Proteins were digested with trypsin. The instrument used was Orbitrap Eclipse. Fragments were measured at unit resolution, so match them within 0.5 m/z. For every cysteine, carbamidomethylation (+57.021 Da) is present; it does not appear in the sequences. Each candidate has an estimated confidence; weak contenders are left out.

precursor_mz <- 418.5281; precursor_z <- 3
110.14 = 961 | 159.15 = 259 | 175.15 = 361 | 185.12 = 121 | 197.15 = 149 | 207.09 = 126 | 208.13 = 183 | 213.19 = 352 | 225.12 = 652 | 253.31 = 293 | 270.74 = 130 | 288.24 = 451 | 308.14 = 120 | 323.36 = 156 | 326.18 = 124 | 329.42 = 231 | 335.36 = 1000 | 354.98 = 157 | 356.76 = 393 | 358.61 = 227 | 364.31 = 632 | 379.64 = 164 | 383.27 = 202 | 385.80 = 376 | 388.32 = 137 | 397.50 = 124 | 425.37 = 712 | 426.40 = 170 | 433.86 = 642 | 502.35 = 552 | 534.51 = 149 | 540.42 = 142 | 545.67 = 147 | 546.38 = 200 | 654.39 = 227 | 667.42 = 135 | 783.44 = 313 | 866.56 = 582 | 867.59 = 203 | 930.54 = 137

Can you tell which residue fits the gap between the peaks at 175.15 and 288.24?
The step is 113.09; leucine or isoleucine (L/I) has residue mass 113.08 and matches it.

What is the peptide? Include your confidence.
VSHM(+15.99)ENDHLR (99%)

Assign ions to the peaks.
immonium H = 110.14, y3+ = 425.37, y2+ = 288.24, y8+++ = 356.76, y9+++ = 385.80, y1+ = 175.15, y6+ = 783.44, a2+ = 159.15, y5+ = 654.39, y6-H2O++ = 383.27, y3+ iso1 = 426.40, y8++ = 534.51, y4+ or b9++ = 540.42, y7+ = 930.54, y4++ = 270.74

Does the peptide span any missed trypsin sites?
No missed cleavages.

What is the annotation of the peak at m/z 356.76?
mz=356.76; ion=y8+++; description=the last 8 residues (HMENDHLR), charge 3+